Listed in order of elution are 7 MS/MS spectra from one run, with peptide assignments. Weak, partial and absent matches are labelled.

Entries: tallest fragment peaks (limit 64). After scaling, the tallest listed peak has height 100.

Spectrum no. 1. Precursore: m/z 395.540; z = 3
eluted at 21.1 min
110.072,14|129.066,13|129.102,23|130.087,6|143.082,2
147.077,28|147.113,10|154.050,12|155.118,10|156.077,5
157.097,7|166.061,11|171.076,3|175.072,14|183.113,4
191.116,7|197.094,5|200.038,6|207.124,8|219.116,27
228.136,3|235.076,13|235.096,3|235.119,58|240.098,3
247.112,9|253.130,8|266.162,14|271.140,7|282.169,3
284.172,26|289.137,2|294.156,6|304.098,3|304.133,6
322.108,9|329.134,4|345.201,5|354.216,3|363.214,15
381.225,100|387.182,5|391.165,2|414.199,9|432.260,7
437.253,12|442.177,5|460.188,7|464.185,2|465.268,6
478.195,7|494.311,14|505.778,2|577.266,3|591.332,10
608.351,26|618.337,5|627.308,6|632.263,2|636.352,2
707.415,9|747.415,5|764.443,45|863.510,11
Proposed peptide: SSM(+15.99)VGVNLPHK (99%)
Observed mass: 1183.598 Da
Residues whose order the peaks leave open: none
Assigned peaks: 147.113 is y1; 284.172 is y2; 381.225 is y3; 191.116 is y3(2+); 494.311 is y4; 608.351 is y5; 707.415 is y6; 354.216 is y6(2+); 764.443 is y7; 863.510 is y8; 432.260 is y8(2+); 505.778 is y9(2+); 175.072 is b2; 322.108 is b3; 478.195 is b5; 577.266 is b6; 129.102 is y1-H2O; 130.087 is y1-NH3; 266.162 is y2-H2O; 363.214 is y3-H2O; 591.332 is y5-NH3; 747.415 is y7-NH3; 304.098 is b3-H2O; 414.199 is b5-CH4SO; 460.188 is b5-H2O; 627.308 is b7-CH4SO; 147.077 is a2; 157.097 is internal VG; 207.124 is internal PH-CO; 219.116 is internal M(+15.99)V-CO; 228.136 is internal NL; 235.076 is internal SM(+15.99); 235.119 is internal PH; 247.112 is internal M(+15.99)V; 271.140 is internal GVN; 304.133 is internal M(+15.99)VG; 391.165 is internal SM(+15.99)VG; 110.072 is H immonium

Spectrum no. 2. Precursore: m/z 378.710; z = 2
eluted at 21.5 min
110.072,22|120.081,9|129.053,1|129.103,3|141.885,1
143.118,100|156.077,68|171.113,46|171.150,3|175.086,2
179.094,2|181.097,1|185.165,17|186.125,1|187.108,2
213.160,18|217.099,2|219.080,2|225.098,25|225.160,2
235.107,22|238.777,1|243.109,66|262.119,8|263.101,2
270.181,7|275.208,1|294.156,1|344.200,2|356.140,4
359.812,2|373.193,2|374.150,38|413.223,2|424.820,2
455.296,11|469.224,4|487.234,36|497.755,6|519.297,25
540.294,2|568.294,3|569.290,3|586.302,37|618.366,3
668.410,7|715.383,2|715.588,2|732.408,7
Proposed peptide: AVVLMSH (90%)
Observed mass: 755.405 Da
Residues whose order the peaks leave open: A1-V2
Assigned peaks: 156.077 is y1; 243.109 is y2; 374.150 is y3; 487.234 is y4; 586.302 is y5; 171.113 is b2; 270.181 is b3; 225.098 is y2-H2O; 356.140 is y3-H2O; 469.224 is y4-H2O; 568.294 is y5-H2O; 143.118 is a2; 185.165 is internal VL-CO; 213.160 is internal VL; 219.080 is internal MS; 344.200 is internal VLM; 110.072 is H immonium

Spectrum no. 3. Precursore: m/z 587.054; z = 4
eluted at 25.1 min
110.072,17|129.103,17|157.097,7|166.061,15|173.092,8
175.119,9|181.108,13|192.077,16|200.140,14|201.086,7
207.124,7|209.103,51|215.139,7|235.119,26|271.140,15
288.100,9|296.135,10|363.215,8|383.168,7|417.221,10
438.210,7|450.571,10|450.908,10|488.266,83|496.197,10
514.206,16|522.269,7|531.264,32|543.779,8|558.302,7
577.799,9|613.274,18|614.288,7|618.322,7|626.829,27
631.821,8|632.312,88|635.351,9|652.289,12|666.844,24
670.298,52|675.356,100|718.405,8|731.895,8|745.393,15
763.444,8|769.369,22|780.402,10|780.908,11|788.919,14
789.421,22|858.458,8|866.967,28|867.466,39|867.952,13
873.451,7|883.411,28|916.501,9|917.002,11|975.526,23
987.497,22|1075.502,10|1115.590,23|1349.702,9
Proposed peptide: AHSSMVGVNLPQKAGGFLM(+15.99)KKE (90%)
Observed mass: 2344.187 Da
Residues whose order the peaks leave open: A1-H2, L10-P11, Q12-K13, A14-E22
Assigned peaks: 626.829 is y11(2+); 731.895 is y13(2+); 488.266 is y13(3+); 788.919 is y14(2+); 866.967 is y16(2+); 916.501 is y17(2+); 209.103 is b2; 296.135 is b3; 383.168 is b4; 514.206 is b5; 613.274 is b6; 670.298 is b7; 769.369 is b8; 883.411 is b9; 1349.702 is b13; 675.356 is b13(2+); 450.571 is b13(3+); 618.322 is y11-NH3(2+); 780.402 is y14-NH3(2+); 858.458 is y16-NH3(2+); 496.197 is b5-H2O; 652.289 is b7-H2O; 666.844 is b13-NH3(2+); 181.108 is a2; 129.103 is internal VG-CO; 157.097 is internal VG; 200.140 is internal KA; 271.140 is internal GVN; 110.072 is H immonium; 450.908 is b13(3+) 13C; 780.908 is y14-NH3(2+) 13C; 789.421 is y14(2+) 13C; 867.466 is y16(2+) 13C; 917.002 is y17(2+) 13C

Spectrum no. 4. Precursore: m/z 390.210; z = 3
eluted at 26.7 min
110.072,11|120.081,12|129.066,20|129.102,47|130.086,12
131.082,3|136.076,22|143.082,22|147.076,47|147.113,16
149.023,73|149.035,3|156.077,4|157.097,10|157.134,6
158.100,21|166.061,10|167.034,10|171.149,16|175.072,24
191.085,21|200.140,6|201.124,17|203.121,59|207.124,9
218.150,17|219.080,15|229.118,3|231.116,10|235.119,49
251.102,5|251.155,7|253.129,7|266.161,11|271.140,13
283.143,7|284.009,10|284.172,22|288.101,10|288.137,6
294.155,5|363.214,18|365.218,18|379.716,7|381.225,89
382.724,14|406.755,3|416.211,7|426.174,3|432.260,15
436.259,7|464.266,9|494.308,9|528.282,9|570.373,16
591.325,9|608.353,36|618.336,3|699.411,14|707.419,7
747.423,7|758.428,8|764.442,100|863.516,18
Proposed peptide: SSMVGVNLPHK (99%)
Observed mass: 1167.608 Da
Residues whose order the peaks leave open: none
Assigned peaks: 147.113 is y1; 284.172 is y2; 381.225 is y3; 494.308 is y4; 608.353 is y5; 707.419 is y6; 764.442 is y7; 382.724 is y7(2+); 863.516 is y8; 432.260 is y8(2+); 175.072 is b2; 129.102 is y1-H2O; 130.086 is y1-NH3; 266.161 is y2-H2O; 363.214 is y3-H2O; 591.325 is y5-NH3; 747.423 is y7-NH3; 288.101 is b3-H2O; 147.076 is a2; 271.140 is internal GVN; 288.137 is internal MVG; 110.072 is H immonium

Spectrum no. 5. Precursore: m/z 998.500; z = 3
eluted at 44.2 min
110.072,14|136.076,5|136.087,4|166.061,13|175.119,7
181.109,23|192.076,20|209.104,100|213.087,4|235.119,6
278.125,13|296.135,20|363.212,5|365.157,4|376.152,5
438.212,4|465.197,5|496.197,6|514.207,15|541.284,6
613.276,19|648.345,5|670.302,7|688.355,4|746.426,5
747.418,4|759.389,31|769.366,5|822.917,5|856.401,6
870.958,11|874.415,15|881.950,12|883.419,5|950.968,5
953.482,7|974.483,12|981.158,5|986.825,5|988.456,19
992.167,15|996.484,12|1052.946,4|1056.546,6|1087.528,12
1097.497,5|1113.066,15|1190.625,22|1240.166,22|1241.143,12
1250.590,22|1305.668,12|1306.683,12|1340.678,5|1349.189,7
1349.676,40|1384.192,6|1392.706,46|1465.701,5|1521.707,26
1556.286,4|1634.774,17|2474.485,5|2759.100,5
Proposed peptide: AHSSMVGVNLPHKASGFLM(+15.99)KKELDYFA (90%)
Observed mass: 2992.478 Da
Residues whose order the peaks leave open: A1-H2, S4-M5, H12-L23, D24-A27
Assigned peaks: 950.968 is y16(2+); 1113.066 is y19(2+); 1349.676 is y24(2+); 209.104 is b2; 296.135 is b3; 514.207 is b5; 613.276 is b6; 670.302 is b7; 769.366 is b8; 883.419 is b9; 996.484 is b10; 1240.166 is b23(2+); 1384.192 is y25-H2O(2+); 278.125 is b3-H2O; 365.157 is b4-H2O; 496.197 is b5-H2O; 1340.678 is b13-H2O; 181.109 is a2; 235.119 is internal PH; 363.212 is internal PHK; 110.072 is H immonium; 136.076 is Y immonium

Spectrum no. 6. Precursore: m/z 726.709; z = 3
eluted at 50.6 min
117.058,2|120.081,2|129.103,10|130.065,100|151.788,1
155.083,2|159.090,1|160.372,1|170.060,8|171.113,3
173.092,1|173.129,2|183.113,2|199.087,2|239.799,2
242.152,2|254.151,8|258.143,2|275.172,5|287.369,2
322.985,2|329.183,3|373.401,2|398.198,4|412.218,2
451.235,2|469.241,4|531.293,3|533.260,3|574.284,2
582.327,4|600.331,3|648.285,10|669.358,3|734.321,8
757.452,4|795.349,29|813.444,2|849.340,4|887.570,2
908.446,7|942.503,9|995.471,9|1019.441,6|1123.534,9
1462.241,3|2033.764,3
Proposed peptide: LKVLNNMEIGASLFDEEGAK (90%)
Observed mass: 2177.105 Da
Residues whose order the peaks leave open: L1-E8, G10-A11, G18-K20
Assigned peaks: 275.172 is y3; 533.260 is y5; 648.285 is y6; 795.349 is y7; 908.446 is y8; 995.471 is y9; 1123.534 is y11; 942.503 is b8; 129.103 is y1-H2O; 258.143 is y3-NH3; 242.152 is internal IGA; 329.183 is internal IGAS; 120.081 is F immonium

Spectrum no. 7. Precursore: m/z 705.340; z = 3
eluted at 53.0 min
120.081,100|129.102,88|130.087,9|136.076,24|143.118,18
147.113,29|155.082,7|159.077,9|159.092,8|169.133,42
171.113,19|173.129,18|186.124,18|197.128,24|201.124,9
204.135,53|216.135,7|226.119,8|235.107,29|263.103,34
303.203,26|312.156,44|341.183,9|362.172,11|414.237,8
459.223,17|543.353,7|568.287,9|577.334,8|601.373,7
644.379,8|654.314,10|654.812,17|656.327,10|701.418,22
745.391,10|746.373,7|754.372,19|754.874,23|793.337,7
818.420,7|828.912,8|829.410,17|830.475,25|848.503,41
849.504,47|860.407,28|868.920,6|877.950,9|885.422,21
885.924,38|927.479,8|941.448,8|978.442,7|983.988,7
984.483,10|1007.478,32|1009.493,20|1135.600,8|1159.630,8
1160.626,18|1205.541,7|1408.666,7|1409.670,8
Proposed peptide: FPVDFVTGDKFDENAQVGK via the M+1 peak (50%); alternatively FPVDFVTGDKFDEN(+0.98)AQVGK (25%); alternatively FPVDFVTGDKFDENAQ(+0.98)VGK (10%)
Observed mass: 2112.998 Da (M+1 peak)
Assigned peaks, assuming the first: 147.113 is y1; 204.135 is y2; 303.203 is y3; 216.135 is y4(2+); 745.391 is y7; 860.407 is y8; 1007.478 is y9; 568.287 is y10(2+); 654.314 is y12(2+); 1408.666 is y13; 754.372 is y14(2+); 885.422 is y16(2+); 459.223 is b4; 978.442 is b9; 129.102 is y1-H2O; 130.087 is y1-NH3; 186.124 is y2-H2O; 414.237 is y4-NH3; 312.156 is internal PVD; 362.172 is internal VDF; 120.081 is F immonium; 654.812 is y12(2+) 13C; 754.874 is y14(2+) 13C; 885.924 is y16(2+) 13C; 1409.670 is y13 13C

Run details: The sample under study is from Homo sapiens. Fragmentation was done with HCD.